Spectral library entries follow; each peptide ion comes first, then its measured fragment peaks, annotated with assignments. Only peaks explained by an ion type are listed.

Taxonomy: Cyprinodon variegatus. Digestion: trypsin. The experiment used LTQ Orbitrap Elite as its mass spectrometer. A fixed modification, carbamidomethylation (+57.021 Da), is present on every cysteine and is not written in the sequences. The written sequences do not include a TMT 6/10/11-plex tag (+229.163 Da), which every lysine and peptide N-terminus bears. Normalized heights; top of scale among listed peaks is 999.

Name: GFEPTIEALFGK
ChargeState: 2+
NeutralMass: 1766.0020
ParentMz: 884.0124
mzs: [120.081,230.170,259.199,287.193,406.267,433.300,434.260,535.308,563.302,580.365,761.401,764.477,1003.524]
intensities: [240,978,218,629,548,503,237,999,632,247,486,381,924]
ann: ["imm. F","tag ion","a1","b1","a2","y2","b2","a3","b3","y3","b5","y5","b7"]
Confidence: 98%

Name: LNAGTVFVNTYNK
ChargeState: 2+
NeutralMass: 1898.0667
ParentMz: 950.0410
mzs: [120.080,136.075,230.170,315.260,343.254,376.276,429.300,457.296,490.319,493.202,500.338,528.334,585.354,653.378,658.409,668.392,686.402,754.425,757.471,785.468,868.469,932.535,967.544,1114.593]
intensities: [50,25,999,216,156,196,33,245,107,29,72,117,120,80,78,49,246,45,57,213,78,219,48,75]
ann: ["imm. F","imm. Y","tag ion","a1","b1","y1","a2","b2","y2","internal NTYN","a3","b3","b4","y3","a5","b5-18","b5","y4","a6","b6","y5","b7","y6","y7"]
Confidence: 99%

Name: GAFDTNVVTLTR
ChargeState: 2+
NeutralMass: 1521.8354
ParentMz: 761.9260
mzs: [112.087,120.081,158.093,175.119,230.170,259.140,259.197,276.166,287.192,315.166,330.234,331.124,358.228,372.223,389.250,414.233,430.193,477.302,478.195,490.299,505.297,589.367,620.324,688.432,703.357,721.372,785.445,802.472,807.420,817.398,818.387,835.415,903.525,906.490,916.472,934.485,1018.545,1033.548,1116.592,1117.582,1165.615]
intensities: [60,79,129,602,503,191,51,140,168,97,177,55,196,72,71,53,55,54,51,95,144,77,596,42,74,294,57,34,211,37,44,999,470,165,54,337,86,73,50,49,66]
ann: ["imm. R-17","imm. F","y1-17","y1","tag ion","y2-17","a1","y2","b1","internal TNV","a2","internal DTN","b2","y3-17","y3","internal TNVV","internal DTNV","a3","internal FDTN","y4","b3","y5","b4","y6","b5-18","b5","y7-17","y7","a6","b6-18","b6-17","b6","y8","a7","b7-18","b7","y9","b8","b9-18","b9-17","y10"]
Confidence: 99%

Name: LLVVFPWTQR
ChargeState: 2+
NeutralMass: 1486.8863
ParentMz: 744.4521
mzs: [120.080,159.091,175.119,230.170,286.154,315.259,343.254,387.198,456.338,555.407,654.474,670.326,687.356,801.537,1145.638]
intensities: [291,152,273,999,102,366,435,192,358,536,451,415,281,141,287]
ann: ["imm. F","imm. W","y1","tag ion","y2-17","a1","b1","y3-17","b2","b3","b4","y5-17","y5","b5","y9"]
Confidence: 99%

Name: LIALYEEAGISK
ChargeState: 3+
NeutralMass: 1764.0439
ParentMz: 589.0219
mzs: [102.054,136.076,230.170,241.082,258.145,259.092,265.118,293.113,315.258,343.254,376.276,456.339,463.308,499.379,527.375,576.391,612.462,633.414,640.459,704.450,775.524,803.523,932.565,1132.635]
intensities: [206,616,246,74,45,45,51,82,79,123,132,303,620,56,663,79,54,335,999,109,54,280,156,115]
ann: ["imm. E","imm. Y","tag ion","internal EE-18","internal GIS","internal EE","internal YE-28","internal YE","a1","b1","y1","b2","y2","a3","b3","y3","a4","y4","b4","y5","a5","b5","b6","b8"]
Confidence: 99%